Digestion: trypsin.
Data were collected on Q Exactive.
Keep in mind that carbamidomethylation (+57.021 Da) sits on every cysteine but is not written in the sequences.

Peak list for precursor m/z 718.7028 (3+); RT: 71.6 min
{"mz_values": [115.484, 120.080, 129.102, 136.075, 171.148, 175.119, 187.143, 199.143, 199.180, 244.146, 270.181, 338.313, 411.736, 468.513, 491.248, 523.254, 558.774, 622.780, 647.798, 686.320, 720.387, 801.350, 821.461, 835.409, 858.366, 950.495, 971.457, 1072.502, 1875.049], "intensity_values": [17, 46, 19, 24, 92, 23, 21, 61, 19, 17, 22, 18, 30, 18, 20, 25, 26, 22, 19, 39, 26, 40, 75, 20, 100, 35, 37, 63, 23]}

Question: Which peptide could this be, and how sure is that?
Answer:
  VVATK[+114.0429]QGNAVTLGDYYQGR [99%]

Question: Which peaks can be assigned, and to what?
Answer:
- 858.366: y7
- 171.148: a2
- 1072.502: y9
- 199.143: b2
- 801.350: y6
- 686.320: y5
- 971.457: y8
- 523.254: y4
- 136.075: Imm-Y
- 175.119: y1
- 270.181: b3

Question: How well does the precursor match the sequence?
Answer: The error is 0.0 ppm relative to the theoretical m/z of 718.7028.

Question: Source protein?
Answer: Lipolysis-stimulated lipoprotein receptor (LSR, Q86X29), residues 175 to 193.

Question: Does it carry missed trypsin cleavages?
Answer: None present.

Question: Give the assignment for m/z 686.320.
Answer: mz=686.320; ion=y5; description=the last 5 residues (YYQGR), charge 1+